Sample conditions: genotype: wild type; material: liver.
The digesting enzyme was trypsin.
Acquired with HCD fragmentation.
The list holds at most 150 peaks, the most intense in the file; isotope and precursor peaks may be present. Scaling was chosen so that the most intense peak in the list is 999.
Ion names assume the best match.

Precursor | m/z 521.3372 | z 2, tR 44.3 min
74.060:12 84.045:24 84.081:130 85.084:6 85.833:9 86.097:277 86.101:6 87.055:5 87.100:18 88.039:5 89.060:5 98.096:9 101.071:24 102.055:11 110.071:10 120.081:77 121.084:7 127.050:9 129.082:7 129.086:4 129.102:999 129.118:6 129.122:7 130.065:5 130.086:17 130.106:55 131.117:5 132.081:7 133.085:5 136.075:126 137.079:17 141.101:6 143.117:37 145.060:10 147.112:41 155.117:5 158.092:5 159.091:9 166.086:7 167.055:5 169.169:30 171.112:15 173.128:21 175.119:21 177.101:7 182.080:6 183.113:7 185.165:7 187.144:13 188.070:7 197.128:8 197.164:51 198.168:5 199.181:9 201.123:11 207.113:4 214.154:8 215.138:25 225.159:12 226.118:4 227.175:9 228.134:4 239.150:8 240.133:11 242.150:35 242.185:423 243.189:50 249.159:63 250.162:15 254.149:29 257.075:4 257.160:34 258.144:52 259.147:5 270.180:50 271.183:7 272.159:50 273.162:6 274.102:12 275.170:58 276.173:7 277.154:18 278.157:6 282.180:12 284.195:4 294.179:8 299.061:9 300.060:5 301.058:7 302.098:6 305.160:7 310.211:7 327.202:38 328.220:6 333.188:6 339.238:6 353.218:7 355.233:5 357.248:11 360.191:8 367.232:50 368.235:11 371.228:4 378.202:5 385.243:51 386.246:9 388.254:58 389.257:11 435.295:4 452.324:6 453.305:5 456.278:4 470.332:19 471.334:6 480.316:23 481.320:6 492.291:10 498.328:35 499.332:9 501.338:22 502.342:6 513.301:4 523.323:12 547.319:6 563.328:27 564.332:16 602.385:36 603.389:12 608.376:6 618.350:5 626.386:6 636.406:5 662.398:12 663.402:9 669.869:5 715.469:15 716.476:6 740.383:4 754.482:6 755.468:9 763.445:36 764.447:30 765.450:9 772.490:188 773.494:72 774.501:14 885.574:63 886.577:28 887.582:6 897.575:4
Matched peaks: y(1) at 147.112, y(2) at 275.170, y(3) at 388.254, y(4) at 501.338, y(5) at 602.385, y(6) at 715.469, y(7) at 772.490, y(8) at 885.574, b(2) at 270.180, b(3) at 327.202, y(1)-NH3 at 130.086, y(2)-H2O at 257.160, y(2)-NH3 at 258.144, y(3)-NH3 at 371.228, y(7)-H2O at 754.482, y(7)-NH3 at 755.468, b(5)-H2O at 523.323, b(6)-H2O at 636.406, a(1) at 129.102, a(2) at 242.185, internal LG-CO at 143.117, internal LG at 171.112, internal LT-CO at 187.144, internal LT-H2O at 197.128, internal LL-CO at 199.181, internal LQ-CO at 214.154, internal LT at 215.138, internal LL at 227.175, internal LQ at 242.150, internal GLT-H2O at 254.149, internal GLT at 272.159, internal LGL at 284.195, internal LTL-H2O at 310.211, internal LTL at 328.220, internal LLQ at 355.233, internal LGLT at 385.243, internal TLLQ at 456.278, immonium T at 74.060, immonium Q-NH3 at 84.045, immonium K-NH3 at 84.081, immonium L/I at 86.097, immonium Q at 101.071, immonium K-NH3 isotope at 85.084, immonium L/I isotope at 87.100, a(2) isotope at 243.189, y(2)-NH3 isotope at 259.147, b(2) isotope at 271.183, internal GLT isotope at 273.162, y(2) isotope at 276.173, internal LGLT isotope at 386.246, y(3) isotope at 389.257, y(4) isotope at 502.342, y(5) isotope at 603.389, y(6) isotope at 716.476, y(7) isotope at 773.494, y(7) 2nd isotope at 774.501, y(8) isotope at 886.577, y(8) 2nd isotope at 887.582
Assignment: (cam)-VLGLTLLQK
Confidence: very likely, 90%
Chemical formula: C48H88N12O13
Cleavages seen: 8 of 8
Observed mass: 1040.660 Da